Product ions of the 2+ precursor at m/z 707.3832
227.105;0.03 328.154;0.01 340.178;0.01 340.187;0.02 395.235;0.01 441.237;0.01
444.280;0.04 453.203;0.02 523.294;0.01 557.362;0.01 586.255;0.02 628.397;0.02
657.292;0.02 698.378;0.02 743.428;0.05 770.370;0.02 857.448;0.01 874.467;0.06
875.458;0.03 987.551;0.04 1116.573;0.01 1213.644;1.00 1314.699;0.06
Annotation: 1213.644 [y11+], 1314.699 [y12+], 874.467 [y8+], 743.428 [y7+], 987.551 [y9+], 444.280 [y4+], 698.378 [precursor-H2O++], 340.187 [int. PEI], 628.397 [y6+], 657.292 [int. PEIMDA], 586.255 [int. PEIMD], 557.362 [y5+], 857.448 [y8-NH3+]
Top hit: VTPEIMDALPSLK (99%)
Molecular formula: C63H108N14O20S
Theoretical neutral mass: 1412.7585 Da
Intensity explained: 89%
Source protein: D-3-phosphoglycerate dehydrogenase (Amuc_0705, B2UQ07)
Measured neutral mass: 1412.752 Da
Order taken from the database: P3-E4, P10-K13

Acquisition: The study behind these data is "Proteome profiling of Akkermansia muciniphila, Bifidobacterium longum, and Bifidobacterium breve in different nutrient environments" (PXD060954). This one is from Akkermansia muciniphila ATCC BAA-835. The sample: strain: ATCC BAA-835; treatment: monoculture; medium: BHI base medium; material: cell pellet; time: 24 h. For digestion, trypsin was used. Spectrometer: timsTOF Pro.